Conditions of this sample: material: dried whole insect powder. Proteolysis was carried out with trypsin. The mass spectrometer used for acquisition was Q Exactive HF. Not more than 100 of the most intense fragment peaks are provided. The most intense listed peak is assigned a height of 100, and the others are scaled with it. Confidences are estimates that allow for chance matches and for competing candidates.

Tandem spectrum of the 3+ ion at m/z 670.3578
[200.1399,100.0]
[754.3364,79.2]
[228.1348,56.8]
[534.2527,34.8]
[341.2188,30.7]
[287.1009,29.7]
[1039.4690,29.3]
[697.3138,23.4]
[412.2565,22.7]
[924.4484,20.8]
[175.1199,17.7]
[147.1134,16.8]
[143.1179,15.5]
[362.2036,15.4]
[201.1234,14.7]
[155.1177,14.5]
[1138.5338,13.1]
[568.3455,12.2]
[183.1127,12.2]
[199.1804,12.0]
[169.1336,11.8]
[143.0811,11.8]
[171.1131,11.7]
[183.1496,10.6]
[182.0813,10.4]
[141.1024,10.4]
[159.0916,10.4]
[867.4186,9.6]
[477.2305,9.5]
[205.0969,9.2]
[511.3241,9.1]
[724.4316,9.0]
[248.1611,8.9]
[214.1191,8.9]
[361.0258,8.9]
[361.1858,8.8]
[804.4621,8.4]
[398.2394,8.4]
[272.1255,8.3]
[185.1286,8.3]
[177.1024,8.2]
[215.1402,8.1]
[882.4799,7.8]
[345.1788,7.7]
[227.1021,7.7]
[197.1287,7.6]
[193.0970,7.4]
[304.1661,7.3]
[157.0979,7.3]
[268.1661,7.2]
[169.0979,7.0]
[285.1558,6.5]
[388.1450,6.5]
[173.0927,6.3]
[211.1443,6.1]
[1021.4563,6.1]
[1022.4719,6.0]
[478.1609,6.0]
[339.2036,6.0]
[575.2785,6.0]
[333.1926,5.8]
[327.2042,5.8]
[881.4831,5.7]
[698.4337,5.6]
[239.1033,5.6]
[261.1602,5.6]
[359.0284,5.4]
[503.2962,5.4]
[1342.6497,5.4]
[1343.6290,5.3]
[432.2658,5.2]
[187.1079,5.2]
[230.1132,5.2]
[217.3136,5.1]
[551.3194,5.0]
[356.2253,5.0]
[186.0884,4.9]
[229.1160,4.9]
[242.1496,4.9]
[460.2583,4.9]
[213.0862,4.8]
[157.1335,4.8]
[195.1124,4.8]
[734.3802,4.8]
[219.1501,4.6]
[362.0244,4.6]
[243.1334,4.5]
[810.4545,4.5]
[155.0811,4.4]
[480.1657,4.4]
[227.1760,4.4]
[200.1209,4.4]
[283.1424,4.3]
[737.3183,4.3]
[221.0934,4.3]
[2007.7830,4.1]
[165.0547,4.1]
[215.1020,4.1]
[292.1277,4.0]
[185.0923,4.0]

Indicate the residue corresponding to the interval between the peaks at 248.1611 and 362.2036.
The distance between the peaks is 114.0425, which fits the residue mass of asparagine (N), 114.0429.

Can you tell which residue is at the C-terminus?
Lysine [K].

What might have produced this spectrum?
NIIAVGVGFVDGLGYGDNTK 99%

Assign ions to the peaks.
m/z 200.1399: a2
m/z 754.3364: y7
m/z 228.1348: b2
m/z 534.2527: y5
m/z 341.2188: b3
m/z 287.1009: internal-GDN
m/z 1039.4690: y10
m/z 697.3138: y6
m/z 412.2565: b4
m/z 924.4484: y9
m/z 147.1134: y1
m/z 143.1179: internal-AV-28
m/z 362.2036: y3
m/z 1138.5338: y11
m/z 568.3455: b6
m/z 199.1804: internal-II-28
m/z 171.1131: internal-AV
m/z 867.4186: y8
m/z 477.2305: y4
m/z 205.0969: internal-GF
m/z 511.3241: b5
m/z 724.4316: b8
m/z 248.1611: y2
m/z 214.1191: internal-GVG
m/z 361.1858: internal-GVGF
m/z 272.1255: internal-VDG
m/z 185.1286: internal-IA
m/z 177.1024: internal-GF-28
m/z 345.1788: y3-17
m/z 193.0970: internal-GY-28
m/z 304.1661: internal-VGF
m/z 157.0979: internal-VG
m/z 388.1450: internal-GDNT
m/z 173.0927: y3-17(2+)
m/z 1021.4563: y10-18
m/z 327.2042: internal-AVGV
m/z 187.1079: internal-VD-28
m/z 230.1132: y4-18(2+)
m/z 551.3194: b6-17
m/z 157.1335: internal-IA-28
m/z 227.1760: internal-II
m/z 737.3183: y7-17
m/z 221.0934: internal-GY
m/z 215.1020: internal-VD